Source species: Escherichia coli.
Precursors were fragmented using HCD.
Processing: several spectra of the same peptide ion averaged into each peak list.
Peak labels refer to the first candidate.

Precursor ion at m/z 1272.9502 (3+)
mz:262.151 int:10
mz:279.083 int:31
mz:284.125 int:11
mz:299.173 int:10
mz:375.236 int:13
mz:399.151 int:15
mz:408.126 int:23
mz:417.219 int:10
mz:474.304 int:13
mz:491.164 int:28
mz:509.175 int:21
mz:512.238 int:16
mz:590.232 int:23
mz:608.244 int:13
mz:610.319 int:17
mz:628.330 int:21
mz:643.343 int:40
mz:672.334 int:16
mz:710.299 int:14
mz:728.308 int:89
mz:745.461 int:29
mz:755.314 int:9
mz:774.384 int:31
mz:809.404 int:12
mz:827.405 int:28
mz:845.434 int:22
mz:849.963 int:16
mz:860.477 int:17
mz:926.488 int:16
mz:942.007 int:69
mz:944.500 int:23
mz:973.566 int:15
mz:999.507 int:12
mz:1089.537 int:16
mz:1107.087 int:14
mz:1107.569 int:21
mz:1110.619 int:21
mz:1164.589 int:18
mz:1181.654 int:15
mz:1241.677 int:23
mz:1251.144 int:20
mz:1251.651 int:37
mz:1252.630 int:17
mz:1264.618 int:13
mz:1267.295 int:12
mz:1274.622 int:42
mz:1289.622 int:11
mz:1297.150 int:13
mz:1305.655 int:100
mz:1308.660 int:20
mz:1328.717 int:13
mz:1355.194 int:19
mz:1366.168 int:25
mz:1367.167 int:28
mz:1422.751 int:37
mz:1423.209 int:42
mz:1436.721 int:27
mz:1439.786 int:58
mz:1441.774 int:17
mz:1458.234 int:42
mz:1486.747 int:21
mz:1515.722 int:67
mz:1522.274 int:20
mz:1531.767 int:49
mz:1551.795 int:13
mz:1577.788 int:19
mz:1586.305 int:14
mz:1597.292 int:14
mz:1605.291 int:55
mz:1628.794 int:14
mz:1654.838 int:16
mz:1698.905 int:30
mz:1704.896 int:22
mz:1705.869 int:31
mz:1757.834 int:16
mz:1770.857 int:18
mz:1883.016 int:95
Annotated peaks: 1439.786 (y14) | 1605.291 (y29++) | 1531.767 (y28++) | 1458.234 (y27++) | 1251.651 (y23++ isotope) | 279.083 (b2) | 491.164 (b4-H2O) | 1366.168 (y25++) | 408.126 (b3) | 590.232 (b5-H2O) | 944.500 (y9) | 1241.677 (y12) | 1704.896 (y16) | 509.175 (b4) | 1308.660 (y24++) | 1251.144 (y23++) | 1654.838 (y30++) | 608.244 (b5) | 417.219 (y4) | 299.173 (int. LGQ) | 755.314 (b6)
Call: MM(ox)ETVFFALDDAEQLFAHHQPTPVTSVDLLGQGR
Confidence: low
Other possibilities: M(ox)METVFFALDDAEQLFAHHQPTPVTSVDLLGQGR (very low)
Localization is not certain.
Source protein: Phosphoribosylformylglycinamidine synthase (purL, P15254); Position in protein: 135-168; Species: Escherichia coli